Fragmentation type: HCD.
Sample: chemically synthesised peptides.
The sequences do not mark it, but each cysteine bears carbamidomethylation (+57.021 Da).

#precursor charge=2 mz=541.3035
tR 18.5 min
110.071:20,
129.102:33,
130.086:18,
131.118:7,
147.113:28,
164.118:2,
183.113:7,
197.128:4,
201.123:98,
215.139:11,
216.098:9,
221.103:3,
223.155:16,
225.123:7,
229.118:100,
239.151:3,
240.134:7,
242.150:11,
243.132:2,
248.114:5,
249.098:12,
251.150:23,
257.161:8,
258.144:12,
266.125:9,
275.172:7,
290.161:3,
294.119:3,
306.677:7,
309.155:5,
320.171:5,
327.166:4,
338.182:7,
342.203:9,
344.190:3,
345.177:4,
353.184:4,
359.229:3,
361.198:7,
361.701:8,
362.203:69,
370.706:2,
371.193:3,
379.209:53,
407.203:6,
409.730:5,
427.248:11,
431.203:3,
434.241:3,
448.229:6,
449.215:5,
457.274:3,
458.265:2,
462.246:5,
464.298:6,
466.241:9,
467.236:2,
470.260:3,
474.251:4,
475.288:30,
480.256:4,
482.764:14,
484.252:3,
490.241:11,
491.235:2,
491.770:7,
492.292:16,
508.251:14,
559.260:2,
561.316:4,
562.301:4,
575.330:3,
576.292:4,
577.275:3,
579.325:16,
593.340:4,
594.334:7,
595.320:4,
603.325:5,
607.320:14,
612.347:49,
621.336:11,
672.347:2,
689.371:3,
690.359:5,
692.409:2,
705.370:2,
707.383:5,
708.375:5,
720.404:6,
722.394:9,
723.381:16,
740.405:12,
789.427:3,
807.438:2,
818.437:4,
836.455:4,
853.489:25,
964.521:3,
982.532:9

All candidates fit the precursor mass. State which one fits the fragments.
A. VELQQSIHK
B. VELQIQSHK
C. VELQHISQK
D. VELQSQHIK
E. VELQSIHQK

C. Number of matched b and y ions: 12 for A, 12 for B, 18 for C, 12 for D and 14 for E.

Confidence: firm
Fragment ions:
110.071 → imm(H)
129.102 → y1-H2O
130.086 → y1-NH3
147.113 → y1
201.123 → a2
215.139 → EL-CO internal
216.098 → SQ internal
223.155 → HI-CO internal
225.123 → EL-H2O internal
229.118 → b2
242.150 → LQ internal
243.132 → EL internal
251.150 → HI internal
257.161 → y2-H2O
258.144 → y2-NH3
266.125 → QH internal
275.172 → y2
306.677 → y5++
320.171 → HIS-H2O internal
338.182 → HIS internal
342.203 → b3
344.190 → y3-H2O
345.177 → y3-NH3
353.184 → ELQ-H2O internal
361.701 → y6-H2O++
362.203 → y3
370.706 → y6++
371.193 → ELQ internal
379.209 → LQH internal
427.248 → y7++
457.274 → y4-H2O
458.265 → y4-NH3
466.241 → QHIS internal
470.260 → b4
475.288 → y4
482.764 → y8-H2O++
491.770 → y8++
492.292 → LQHI internal
508.251 → ELQH internal
579.325 → a5
594.334 → y5-H2O
595.320 → y5-NH3
607.320 → b5
612.347 → y5
692.409 → a6
720.404 → b6
722.394 → y6-H2O
723.381 → y6-NH3
740.405 → y6
789.427 → b7-H2O
807.438 → b7
836.455 → y7-NH3
853.489 → y7
964.521 → y8-H2O
982.532 → y8